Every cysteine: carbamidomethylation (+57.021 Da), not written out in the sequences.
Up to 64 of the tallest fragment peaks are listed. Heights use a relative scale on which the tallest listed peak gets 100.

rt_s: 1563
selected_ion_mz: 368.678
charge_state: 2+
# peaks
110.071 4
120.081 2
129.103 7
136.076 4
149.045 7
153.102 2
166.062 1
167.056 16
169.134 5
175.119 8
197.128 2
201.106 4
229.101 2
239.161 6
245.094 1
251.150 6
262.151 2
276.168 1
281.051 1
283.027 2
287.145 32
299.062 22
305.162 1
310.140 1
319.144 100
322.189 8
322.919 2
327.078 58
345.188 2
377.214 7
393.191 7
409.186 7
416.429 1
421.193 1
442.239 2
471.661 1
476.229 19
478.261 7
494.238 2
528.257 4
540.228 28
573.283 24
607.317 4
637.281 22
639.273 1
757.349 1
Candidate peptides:
1) VPM(ox)MSR (0.55)
2) VPMM(ox)SR (0.40)
Protein match: Plasma serine protease inhibitor (SERPINA5, P05154) | Residues: 233-238 | Species: Homo sapiens | Precursor neutral mass: 735.341 Da
Peak annotations under the best match:
- 169.134: a2
- 175.119: y1
- 197.128: b2
- 262.151: y2
- 287.145: y5-CH4SO++
- 310.140: y5-H2O++
- 319.144: y5++
- 393.191: y3
- 476.229: y4-CH4SO
- 540.228: y4
- 573.283: y5-CH4SO
- 637.281: y5

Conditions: The sample is from Homo sapiens. For digestion, trypsin was used. Frag. method: HCD.